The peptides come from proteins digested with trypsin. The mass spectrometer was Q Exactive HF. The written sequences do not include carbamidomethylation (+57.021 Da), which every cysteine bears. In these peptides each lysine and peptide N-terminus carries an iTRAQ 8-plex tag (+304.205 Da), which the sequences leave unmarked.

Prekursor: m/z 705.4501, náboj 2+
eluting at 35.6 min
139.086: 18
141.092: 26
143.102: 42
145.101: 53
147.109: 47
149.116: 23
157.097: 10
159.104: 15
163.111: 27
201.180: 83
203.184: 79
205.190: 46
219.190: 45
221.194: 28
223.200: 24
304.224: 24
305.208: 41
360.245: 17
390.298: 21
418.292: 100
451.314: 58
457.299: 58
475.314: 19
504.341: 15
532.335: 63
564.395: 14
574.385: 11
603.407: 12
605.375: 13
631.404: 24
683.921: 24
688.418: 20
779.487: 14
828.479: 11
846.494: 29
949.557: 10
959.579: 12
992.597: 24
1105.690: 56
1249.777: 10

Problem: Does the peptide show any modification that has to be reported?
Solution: Nope.

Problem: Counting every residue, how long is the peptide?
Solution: Number of residues: 8.

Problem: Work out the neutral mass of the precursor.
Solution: Taking the proton mass 1.00728 off the m/z and then multiplying by 2 gives 1408.886 Da.

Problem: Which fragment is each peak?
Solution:
451.314,y1
564.395,y2
779.487,y5
992.597,y7
418.292,b1
532.335,b2
631.404,b3
688.418,b4
846.494,b6
959.579,b7
828.479,b6-H2O
390.298,a1
504.341,a2
603.407,a3
305.208,tag ion

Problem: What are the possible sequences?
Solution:
1) LNVGGTIK - firm

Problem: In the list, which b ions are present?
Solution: b1, b2, b3, b4, b6 and b7.

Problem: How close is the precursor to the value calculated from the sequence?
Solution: The calculated value is m/z 705.4504, and the resulting error is -0.5 ppm.